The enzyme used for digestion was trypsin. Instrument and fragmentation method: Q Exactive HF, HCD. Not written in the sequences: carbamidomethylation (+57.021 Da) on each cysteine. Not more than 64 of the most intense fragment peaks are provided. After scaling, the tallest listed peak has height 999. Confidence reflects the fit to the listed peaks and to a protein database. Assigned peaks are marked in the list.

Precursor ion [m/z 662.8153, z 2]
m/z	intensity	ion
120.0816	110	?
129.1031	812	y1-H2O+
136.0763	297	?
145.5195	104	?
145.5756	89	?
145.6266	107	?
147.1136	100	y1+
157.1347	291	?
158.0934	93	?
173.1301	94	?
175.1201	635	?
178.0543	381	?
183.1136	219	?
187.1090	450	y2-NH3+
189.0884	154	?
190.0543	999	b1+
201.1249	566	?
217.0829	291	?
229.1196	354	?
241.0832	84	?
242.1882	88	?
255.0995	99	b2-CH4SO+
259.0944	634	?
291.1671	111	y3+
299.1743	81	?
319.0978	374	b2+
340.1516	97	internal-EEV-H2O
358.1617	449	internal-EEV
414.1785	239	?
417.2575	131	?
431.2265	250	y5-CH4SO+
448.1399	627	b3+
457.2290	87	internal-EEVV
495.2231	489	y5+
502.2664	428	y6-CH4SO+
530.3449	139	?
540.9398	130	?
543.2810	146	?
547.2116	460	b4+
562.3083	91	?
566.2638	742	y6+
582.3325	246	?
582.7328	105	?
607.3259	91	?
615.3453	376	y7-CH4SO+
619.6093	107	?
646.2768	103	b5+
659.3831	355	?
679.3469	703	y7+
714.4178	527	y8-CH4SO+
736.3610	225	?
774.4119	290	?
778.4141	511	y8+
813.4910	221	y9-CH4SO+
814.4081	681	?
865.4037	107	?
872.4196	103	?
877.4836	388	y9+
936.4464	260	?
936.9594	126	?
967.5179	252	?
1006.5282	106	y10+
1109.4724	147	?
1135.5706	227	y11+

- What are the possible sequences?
  (ac)-M(ox)EEVVIAGM(ox)SGK 0.99

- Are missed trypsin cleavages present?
  No site was missed.

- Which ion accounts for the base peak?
  m/z 190.0543 is labelled b1+, which refers to the first residue (M), charge 1+.

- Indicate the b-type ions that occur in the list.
  b1, b2, b3, b4 and b5.

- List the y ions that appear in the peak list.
  y1, y3, y5, y6, y7, y8, y9, y10 and y11.